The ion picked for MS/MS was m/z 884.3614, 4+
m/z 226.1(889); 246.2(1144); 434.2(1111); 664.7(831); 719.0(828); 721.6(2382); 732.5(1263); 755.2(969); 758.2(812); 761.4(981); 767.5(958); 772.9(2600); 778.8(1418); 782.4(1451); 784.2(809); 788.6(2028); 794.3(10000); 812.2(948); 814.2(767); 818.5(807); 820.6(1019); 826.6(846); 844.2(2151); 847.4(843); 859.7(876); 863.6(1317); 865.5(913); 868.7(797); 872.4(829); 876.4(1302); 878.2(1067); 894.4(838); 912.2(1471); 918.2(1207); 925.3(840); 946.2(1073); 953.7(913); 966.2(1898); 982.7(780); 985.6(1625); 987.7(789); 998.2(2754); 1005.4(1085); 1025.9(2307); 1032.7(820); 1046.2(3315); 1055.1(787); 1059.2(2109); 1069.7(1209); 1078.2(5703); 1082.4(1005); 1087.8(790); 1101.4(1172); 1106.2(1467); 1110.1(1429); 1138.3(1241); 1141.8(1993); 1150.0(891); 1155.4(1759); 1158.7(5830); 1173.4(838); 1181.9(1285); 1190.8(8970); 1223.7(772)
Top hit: C[Carbamidomethyl]LC[Carbamidomethyl]FSDENEPQC[Carbamidomethyl]C[Carbamidomethyl]M[Oxidation]MDNWRPC[Carbamidomethyl]QPLKSR (0.75); C[Carbamidomethyl]LC[Carbamidomethyl]FSDENEPQC[Carbamidomethyl]C[Carbamidomethyl]MM[Oxidation]DNWRPC[Carbamidomethyl]QPLKSR (0.25)
From protein: Carbonic anhydrase (LOC110086873, A0A6J0UUZ8)
Taxon: Pogona vitticeps
Precursor neutral mass: 3533.416 Da
Annotated peaks for the leading candidate:
- a2, 246.2
- b3, 434.2
- y11++, 721.6
- y18+++, 794.3
- b7-H2O, 894.4
- b7, 912.2
- y14++ or y21+++, 918.2
- y8, 985.6
- y15++, 998.2
- y16++, 1078.2
- y25+++, 1087.8
- y9, 1141.8
- b9, 1155.4
- y18++, 1190.8

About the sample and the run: Material from Pogona vitticeps was analysed. Protease: trypsin. Spectra were acquired on Orbitrap Fusion Lumos. Expect fragment mass errors of up to 0.5 m/z.